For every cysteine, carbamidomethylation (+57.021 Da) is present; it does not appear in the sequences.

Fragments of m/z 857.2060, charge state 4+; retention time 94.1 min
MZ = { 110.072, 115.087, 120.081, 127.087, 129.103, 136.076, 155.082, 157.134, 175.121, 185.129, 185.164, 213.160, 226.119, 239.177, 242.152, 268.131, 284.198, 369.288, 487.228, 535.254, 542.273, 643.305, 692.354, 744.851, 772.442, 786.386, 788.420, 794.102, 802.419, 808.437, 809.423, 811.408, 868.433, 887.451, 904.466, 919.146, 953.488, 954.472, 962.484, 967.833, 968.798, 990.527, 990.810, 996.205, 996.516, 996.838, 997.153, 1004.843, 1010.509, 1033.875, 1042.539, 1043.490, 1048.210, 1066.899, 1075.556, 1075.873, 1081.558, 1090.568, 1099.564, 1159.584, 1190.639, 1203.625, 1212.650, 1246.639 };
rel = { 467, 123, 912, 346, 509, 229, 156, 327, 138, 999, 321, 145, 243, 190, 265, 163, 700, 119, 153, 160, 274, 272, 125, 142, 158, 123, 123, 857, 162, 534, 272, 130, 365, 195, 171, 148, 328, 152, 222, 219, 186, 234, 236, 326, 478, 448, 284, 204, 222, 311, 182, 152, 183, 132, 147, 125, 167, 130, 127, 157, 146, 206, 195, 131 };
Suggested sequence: IAVIQFSEDPRVEFLLNAHSTK(carb)DEVQAAVR
P(correct): 35%
Observed mass: 3424.795 Da
Matched peaks:
110.072: H immonium
120.081: F immonium
157.134: a2
175.121: y1
185.129: b2
242.152: internal AAV
284.198: b3
692.354: y12(2+)
772.442: y7
808.437: y21(3+)
887.451: y8
967.833: y25(3+)
1010.509: y26(3+)
1048.210: y27(3+)
1081.558: b19-H2O(2+)
1090.568: b19(2+)
1159.584: y10
1203.625: y21-NH3(2+)
1246.639: y11

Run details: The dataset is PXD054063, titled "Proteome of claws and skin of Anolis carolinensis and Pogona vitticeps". The study's record names Anolis carolinensis and Pogona vitticeps. Digested with trypsin. Precursors were fragmented using HCD; instrument: Orbitrap Exploris 480.